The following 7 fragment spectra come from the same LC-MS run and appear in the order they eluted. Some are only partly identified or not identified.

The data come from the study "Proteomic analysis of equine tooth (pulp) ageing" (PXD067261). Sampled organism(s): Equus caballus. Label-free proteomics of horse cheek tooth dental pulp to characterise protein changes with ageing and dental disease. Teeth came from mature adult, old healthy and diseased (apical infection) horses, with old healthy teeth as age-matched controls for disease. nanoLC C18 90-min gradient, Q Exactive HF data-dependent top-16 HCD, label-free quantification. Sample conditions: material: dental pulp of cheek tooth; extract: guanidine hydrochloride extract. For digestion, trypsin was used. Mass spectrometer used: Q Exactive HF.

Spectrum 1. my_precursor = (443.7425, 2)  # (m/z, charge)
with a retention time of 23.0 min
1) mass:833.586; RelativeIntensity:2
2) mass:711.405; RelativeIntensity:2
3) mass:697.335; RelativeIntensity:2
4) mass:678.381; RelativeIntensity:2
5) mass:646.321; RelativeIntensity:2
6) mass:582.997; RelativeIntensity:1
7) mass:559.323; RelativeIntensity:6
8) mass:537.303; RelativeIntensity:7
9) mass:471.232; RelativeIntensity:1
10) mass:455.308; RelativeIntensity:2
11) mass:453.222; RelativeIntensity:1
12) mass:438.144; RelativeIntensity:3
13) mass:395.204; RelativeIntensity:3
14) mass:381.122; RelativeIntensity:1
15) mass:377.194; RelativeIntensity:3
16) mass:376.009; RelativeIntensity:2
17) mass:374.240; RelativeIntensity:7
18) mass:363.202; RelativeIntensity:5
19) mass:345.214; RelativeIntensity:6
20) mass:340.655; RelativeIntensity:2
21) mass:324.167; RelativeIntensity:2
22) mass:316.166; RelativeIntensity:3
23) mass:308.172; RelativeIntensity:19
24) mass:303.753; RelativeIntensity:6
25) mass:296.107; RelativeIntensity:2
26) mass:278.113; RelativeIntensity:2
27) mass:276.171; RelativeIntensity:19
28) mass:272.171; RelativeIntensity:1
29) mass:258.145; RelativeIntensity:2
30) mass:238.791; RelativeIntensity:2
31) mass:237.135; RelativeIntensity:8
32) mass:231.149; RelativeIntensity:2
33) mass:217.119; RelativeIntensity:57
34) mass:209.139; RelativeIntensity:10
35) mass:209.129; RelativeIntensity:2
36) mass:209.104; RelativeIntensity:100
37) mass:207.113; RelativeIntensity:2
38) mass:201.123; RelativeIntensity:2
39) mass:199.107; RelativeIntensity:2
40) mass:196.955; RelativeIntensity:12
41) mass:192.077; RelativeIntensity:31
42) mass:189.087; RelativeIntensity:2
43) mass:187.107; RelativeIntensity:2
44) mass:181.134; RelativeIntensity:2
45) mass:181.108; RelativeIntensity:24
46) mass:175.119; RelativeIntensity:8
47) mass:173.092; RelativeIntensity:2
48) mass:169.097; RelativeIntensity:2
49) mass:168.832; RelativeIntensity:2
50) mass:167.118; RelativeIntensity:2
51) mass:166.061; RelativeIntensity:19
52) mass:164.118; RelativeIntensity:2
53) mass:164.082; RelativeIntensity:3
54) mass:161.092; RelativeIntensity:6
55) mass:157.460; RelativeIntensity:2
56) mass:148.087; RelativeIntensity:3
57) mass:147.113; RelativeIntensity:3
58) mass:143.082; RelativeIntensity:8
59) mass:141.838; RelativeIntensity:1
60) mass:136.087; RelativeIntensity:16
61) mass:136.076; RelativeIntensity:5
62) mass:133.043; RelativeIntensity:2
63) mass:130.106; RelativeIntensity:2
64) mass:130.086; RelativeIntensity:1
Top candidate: AHVSFKPT (probable)
Theoretical neutral mass: 885.4709 Da
Precursor error: -0.5 ppm
Explained intensity: 57%
Protein: Inter-alpha-trypsin inhibitor heavy chain 2 (ITIH2, F7DAF6)
Location: 247-254
Species: Equus caballus
Order not fixed by the main ion series: A1-H2, P7-T8
Peak labels: 217.119 is y2+; 345.214 is y3+; 678.381 is y6+; 209.104 is b2+; 308.172 is b3+; 395.204 is b4+; 199.107 is y2-H2O+; 377.194 is b4-H2O+; 181.108 is a2+; 169.097 is int(VS-H2O); 187.107 is int(VS); 209.139 is int(HV-CO); 237.135 is int(HV); 276.171 is int(FK); 324.167 is int(HVS); 363.202 is int(SFK); 471.232 is int(HVSF)

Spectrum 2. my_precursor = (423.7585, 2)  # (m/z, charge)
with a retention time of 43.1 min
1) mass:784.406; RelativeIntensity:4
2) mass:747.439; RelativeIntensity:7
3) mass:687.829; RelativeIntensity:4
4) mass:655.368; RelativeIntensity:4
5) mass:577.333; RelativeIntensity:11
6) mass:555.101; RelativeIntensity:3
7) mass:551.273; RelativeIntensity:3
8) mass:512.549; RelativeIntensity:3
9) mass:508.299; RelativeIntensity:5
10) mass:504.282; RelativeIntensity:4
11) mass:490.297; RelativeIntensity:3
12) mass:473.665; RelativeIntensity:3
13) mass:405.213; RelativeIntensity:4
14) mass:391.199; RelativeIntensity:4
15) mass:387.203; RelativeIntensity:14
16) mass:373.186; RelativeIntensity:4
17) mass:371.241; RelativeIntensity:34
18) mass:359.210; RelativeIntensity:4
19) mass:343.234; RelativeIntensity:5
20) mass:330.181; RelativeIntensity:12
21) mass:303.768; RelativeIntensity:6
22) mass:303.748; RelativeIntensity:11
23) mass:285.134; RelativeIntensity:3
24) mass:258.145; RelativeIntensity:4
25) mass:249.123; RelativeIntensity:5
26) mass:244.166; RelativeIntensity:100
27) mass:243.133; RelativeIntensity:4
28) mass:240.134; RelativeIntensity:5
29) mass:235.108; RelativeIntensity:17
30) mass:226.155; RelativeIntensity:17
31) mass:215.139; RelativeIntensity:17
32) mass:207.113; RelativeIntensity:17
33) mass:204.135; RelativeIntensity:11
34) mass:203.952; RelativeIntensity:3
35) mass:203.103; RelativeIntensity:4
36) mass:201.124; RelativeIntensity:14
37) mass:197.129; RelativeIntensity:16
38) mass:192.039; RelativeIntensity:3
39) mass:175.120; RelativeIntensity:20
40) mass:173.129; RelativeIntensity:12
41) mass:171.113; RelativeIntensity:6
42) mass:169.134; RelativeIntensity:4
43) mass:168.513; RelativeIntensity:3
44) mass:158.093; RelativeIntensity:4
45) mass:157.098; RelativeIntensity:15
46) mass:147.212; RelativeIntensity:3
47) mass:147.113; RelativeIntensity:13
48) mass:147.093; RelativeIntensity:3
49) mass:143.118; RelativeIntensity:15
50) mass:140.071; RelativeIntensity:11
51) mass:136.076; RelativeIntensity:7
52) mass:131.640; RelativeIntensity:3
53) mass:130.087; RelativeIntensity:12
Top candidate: VGISFVPK (secure)
Theoretical neutral mass: 845.5011 Da
Precursor error: +1.6 ppm
Explained intensity: 38%
Protein: Filamin A (FLNA, F7BH02)
Location: 2007-2014
Species: Equus caballus
Order not fixed by the main ion series: none
Peak labels: 147.113 is y1+; 244.166 is y2+; 343.234 is y3+; 490.297 is y4+; 577.333 is y5+; 747.439 is y7+; 157.098 is b2+; 504.282 is b5+; 130.087 is y1-NH3+; 226.155 is y2-H2O+; 240.134 is int(GIS-H2O); 258.145 is int(GIS); 405.213 is int(GISF)

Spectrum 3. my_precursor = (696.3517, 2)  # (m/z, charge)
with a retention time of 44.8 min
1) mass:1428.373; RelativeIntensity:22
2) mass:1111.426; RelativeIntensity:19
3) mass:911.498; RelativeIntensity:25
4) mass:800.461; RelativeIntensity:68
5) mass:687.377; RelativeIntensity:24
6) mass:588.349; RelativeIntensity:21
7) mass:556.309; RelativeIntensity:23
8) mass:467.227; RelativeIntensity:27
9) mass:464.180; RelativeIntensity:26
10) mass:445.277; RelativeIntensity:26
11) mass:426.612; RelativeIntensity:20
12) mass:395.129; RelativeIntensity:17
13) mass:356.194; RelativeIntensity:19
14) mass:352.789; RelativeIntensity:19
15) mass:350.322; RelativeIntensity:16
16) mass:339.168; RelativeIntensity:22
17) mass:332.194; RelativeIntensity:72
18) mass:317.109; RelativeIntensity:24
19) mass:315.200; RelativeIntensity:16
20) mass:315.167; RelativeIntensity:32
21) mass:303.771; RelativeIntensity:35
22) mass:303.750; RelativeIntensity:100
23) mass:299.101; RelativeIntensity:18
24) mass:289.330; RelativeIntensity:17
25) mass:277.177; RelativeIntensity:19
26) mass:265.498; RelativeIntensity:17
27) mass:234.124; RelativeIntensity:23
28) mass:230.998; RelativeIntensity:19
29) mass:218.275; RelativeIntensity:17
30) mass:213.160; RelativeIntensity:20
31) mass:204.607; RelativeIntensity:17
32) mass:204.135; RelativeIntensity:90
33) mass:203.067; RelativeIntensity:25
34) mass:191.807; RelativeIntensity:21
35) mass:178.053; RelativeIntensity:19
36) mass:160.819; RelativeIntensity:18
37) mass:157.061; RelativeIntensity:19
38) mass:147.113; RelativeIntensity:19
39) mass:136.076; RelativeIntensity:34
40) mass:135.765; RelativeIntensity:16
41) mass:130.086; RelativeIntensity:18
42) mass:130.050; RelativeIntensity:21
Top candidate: N[Deamidated]SNFQLNQLQGK (secure)
Theoretical neutral mass: 1390.6841 Da
Precursor error: +3.4 ppm
Explained intensity: 45%
Order not fixed by the main ion series: N1-S2, N7-Q8
Peak labels: 147.113 is y1+; 204.135 is y2+; 332.194 is y3+; 445.277 is y4+; 687.377 is y6+; 800.461 is y7+; 203.067 is b2+; 317.109 is b3+; 464.180 is b4+; 130.086 is y1-NH3+; 315.167 is y3-NH3+; 556.309 is y5-NH3+; 911.498 is y8-NH3+; 299.101 is b3-H2O+; 356.194 is int(QLN)

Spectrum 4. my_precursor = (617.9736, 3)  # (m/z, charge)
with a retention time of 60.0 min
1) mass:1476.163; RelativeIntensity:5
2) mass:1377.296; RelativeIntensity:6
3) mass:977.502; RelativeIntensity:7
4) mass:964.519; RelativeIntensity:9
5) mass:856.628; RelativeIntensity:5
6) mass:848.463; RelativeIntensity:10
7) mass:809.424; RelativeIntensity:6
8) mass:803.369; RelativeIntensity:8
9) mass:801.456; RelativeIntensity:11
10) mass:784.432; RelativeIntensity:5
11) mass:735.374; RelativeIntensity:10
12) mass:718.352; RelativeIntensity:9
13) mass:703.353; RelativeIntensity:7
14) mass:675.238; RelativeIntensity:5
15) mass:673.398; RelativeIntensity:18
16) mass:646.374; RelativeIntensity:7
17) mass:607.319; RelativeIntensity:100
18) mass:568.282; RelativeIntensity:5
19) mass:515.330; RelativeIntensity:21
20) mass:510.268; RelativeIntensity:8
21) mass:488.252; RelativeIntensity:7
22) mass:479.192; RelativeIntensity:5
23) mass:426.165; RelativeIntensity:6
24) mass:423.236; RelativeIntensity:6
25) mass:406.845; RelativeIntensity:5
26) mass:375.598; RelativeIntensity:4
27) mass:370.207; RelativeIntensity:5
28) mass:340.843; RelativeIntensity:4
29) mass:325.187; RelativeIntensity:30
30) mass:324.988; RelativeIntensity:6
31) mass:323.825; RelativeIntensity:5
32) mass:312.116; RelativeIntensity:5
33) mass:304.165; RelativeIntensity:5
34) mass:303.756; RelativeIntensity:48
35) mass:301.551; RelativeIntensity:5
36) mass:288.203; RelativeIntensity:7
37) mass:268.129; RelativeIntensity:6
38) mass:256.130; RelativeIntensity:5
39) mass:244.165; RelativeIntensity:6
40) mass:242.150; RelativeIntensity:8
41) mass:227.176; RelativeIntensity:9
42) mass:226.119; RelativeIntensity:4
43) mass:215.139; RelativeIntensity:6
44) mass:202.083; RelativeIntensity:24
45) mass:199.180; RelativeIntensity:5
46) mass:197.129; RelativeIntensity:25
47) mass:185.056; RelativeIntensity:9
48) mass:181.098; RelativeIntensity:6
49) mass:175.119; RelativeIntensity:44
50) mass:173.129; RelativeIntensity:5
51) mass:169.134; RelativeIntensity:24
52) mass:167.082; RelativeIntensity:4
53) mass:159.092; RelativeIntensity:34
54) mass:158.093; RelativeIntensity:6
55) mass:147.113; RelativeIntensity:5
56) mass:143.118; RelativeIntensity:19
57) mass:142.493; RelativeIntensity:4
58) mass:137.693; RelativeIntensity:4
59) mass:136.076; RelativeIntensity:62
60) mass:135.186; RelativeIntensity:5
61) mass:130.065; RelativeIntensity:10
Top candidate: SNPVQYWEIQPSTFR (secure)
Theoretical neutral mass: 1850.8951 Da
Precursor error: +2.1 ppm
Explained intensity: 59%
Protein: Decorin (DCN, O46542)
Location: 332-346
Species: Equus caballus
Order not fixed by the main ion series: S1-N2, P3-W7, T13-F14
Peak labels: 175.119 is y1+; 423.236 is y3+; 510.268 is y4+; 607.319 is y5+; 304.165 is y5++; 735.374 is y6+; 848.463 is y7+; 977.502 is y8+; 202.083 is b2+; 158.093 is y1-NH3+; 718.352 is y6-NH3+; 185.056 is b2-NH3+; 169.134 is int(PV-CO); 197.129 is int(PV); 226.119 is int(QP); 242.150 is int(IQ); 325.187 is int(PVQ); 479.192 is int(YWE); 488.252 is int(PVQY); 803.369 is int(PVQYWE); 136.076 is imm. Y; 159.092 is imm. W

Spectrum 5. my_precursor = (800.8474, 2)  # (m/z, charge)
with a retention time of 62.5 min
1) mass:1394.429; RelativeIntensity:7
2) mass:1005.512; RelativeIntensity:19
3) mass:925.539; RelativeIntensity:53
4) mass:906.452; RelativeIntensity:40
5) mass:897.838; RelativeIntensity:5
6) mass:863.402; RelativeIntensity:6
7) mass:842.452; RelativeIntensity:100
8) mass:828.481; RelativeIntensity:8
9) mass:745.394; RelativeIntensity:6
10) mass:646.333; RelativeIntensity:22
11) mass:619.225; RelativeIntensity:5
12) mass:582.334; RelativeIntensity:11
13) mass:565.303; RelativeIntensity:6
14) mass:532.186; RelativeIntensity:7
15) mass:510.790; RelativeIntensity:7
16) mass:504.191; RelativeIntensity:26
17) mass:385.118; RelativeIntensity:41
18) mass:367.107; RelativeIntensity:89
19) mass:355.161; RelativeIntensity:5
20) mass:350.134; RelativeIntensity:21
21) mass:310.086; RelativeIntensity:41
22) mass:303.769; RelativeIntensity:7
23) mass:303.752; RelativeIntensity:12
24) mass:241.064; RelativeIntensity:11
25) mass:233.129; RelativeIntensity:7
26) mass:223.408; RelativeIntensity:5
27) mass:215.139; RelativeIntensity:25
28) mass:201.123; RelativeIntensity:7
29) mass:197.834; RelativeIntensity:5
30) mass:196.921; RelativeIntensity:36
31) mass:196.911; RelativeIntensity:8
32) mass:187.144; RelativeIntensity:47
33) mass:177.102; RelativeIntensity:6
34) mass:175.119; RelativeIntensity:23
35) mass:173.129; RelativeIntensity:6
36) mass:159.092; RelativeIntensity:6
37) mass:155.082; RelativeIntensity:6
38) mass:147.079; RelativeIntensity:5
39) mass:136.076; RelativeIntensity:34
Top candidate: C[Pyro-carbamidomethyl]PSGFYPYPM[Oxidation]QVR (uncertain); or C[Pyro-carbamidomethyl]PSGFYPYP[Oxidation]MQVR (outside chance)
Peak labels for the leading candidate: 175.119 is y1+; 646.333 is y5+; 906.452 is y7+; 241.064 is b2+; 385.118 is b4+; 532.186 is b5+; 582.334 is y5-CH4SO+; 842.452 is y7-CH4SO+; 1005.512 is y8-CH4SO+; 310.086 is b3-H2O+; 367.107 is b4-H2O+; 504.191 is a5+; 136.076 is imm. Y

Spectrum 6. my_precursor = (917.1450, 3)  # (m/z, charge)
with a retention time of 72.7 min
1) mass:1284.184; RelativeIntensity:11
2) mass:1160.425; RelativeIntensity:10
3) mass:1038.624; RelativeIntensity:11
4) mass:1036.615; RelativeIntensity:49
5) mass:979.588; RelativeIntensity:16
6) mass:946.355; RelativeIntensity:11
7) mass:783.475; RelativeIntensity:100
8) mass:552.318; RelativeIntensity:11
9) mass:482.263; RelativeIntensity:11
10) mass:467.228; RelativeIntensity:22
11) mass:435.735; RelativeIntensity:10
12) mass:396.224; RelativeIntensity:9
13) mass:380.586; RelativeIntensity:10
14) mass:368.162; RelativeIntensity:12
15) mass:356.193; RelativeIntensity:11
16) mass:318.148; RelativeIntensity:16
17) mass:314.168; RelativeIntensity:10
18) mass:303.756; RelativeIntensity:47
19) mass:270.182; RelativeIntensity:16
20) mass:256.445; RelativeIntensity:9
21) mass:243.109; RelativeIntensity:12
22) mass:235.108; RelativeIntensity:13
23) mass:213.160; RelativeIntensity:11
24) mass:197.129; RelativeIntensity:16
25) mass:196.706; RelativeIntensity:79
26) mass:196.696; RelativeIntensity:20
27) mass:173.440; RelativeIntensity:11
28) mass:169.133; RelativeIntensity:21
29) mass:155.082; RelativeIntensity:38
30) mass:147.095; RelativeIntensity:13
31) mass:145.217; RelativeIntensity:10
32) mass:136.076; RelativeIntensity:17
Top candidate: IVGYFVSGC[Carbamidomethyl]DPSLM[Oxidation]GIGPVPAINGALK with an M+1 precursor (uncertain); or IVGYFVSGC[Carbamidomethyl]DP[Oxidation]SLMGIGPVPAINGALK with an M+1 precursor (outside chance)
Peak labels for the leading candidate: 783.475 is y8+; 979.588 is y10+; 1036.615 is y11+; 213.160 is b2+; 270.182 is b3+; 243.109 is int(NGA); 318.148 is int(LM[Oxidation]G); 356.193 is int(AING); 368.162 is int(GYF); 396.224 is int(PAIN); 467.228 is int(VGYF); 136.076 is imm. Y

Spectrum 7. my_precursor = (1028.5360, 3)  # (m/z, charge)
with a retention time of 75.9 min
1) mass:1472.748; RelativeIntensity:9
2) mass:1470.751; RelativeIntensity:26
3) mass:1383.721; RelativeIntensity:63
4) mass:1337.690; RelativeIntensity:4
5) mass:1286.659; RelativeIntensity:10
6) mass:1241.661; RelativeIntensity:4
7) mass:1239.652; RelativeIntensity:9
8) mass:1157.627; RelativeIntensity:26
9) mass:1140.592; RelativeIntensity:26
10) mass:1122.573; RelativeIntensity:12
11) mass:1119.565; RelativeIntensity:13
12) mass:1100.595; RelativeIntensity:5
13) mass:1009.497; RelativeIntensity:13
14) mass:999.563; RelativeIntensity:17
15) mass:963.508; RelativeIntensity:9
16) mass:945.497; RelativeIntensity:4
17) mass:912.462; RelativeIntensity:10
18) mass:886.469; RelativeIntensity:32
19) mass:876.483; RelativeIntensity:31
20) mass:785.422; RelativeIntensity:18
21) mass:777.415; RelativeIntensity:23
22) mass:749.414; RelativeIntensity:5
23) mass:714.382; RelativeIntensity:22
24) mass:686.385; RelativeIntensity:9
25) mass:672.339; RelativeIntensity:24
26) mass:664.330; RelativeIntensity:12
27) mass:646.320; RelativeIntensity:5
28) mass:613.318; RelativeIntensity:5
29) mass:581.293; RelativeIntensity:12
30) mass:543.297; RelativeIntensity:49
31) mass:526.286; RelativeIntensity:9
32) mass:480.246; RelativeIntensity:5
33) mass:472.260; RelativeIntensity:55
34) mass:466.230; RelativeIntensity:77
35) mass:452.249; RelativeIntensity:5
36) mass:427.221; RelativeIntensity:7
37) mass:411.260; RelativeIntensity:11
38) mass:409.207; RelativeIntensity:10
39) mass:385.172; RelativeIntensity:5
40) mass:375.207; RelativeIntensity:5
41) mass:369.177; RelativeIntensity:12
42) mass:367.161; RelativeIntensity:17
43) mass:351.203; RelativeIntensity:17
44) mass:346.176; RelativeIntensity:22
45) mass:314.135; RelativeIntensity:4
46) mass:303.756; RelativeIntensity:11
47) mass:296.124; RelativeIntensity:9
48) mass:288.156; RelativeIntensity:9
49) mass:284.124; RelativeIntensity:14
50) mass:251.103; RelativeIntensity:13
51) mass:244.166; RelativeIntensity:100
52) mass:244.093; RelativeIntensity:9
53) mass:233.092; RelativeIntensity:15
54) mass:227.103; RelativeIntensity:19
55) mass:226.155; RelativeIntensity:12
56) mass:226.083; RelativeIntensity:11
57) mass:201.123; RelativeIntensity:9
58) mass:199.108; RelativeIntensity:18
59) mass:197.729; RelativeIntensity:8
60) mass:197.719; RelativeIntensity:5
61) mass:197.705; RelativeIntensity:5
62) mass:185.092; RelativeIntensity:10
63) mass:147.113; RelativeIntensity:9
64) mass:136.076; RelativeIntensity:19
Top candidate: SLAPHHASPDQPAPPAPPADLHREKTQSK with an M+3 precursor (outside chance); or QPNIQVPEILVTEEPDRLDTEPEPPPK with an M+3 precursor (outside chance)
Peak labels for the leading candidate: 147.113 is y1+; 876.483 is y7+; 1241.661 is y10+; 886.469 is y16++; 1140.592 is y21++; 201.123 is b2+; 351.203 is b4-H2O+; 244.166 is a3+; 284.124 is int(PAD)